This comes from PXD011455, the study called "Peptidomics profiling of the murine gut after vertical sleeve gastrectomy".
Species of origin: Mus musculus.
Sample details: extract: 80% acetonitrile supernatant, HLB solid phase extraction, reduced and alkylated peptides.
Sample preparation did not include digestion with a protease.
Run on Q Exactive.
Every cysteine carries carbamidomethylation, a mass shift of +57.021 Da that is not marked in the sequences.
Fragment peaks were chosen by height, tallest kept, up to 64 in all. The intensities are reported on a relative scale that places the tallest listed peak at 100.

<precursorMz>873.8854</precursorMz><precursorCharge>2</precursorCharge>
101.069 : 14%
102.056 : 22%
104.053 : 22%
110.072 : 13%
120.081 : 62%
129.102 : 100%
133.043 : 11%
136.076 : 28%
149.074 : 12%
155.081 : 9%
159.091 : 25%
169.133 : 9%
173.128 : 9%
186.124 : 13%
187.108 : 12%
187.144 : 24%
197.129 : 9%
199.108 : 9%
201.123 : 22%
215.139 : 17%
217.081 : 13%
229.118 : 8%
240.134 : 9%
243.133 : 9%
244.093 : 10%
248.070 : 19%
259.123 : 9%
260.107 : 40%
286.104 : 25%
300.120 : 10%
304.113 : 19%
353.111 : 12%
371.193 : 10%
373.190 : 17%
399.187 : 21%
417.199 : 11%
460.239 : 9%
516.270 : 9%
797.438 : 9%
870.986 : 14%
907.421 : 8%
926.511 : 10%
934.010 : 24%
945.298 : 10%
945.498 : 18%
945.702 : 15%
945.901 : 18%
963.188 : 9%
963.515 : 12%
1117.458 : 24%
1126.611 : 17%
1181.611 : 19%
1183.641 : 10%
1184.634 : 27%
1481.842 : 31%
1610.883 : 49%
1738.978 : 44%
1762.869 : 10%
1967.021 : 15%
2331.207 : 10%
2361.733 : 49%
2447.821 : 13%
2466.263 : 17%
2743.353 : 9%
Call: TDSIVNPTGFAGFSCSS
Confidence: 90%
PTMs: only the fixed ones; Elemental formula: C74H111N19O28S; Calculated monoisotopic mass: 1745.7567 Da; Error: -0.2 ppm; Share of listed intensity explained: 17%; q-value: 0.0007; Protein: Pancreatic triacylglycerol lipase (Pnlip, Q6P8U6); Taxon: Mus musculus; Precursor neutral mass: 1745.756 Da
What each peak is:
mz,ion
120.081,immonium F
286.104,b(3)-H2O
1117.458,y(11)
399.187,b(4)-H2O
304.113,b(3)
217.081,b(2)
353.111,y(3)
417.199,b(4)
133.043,immonium C(cam)
516.270,b(5)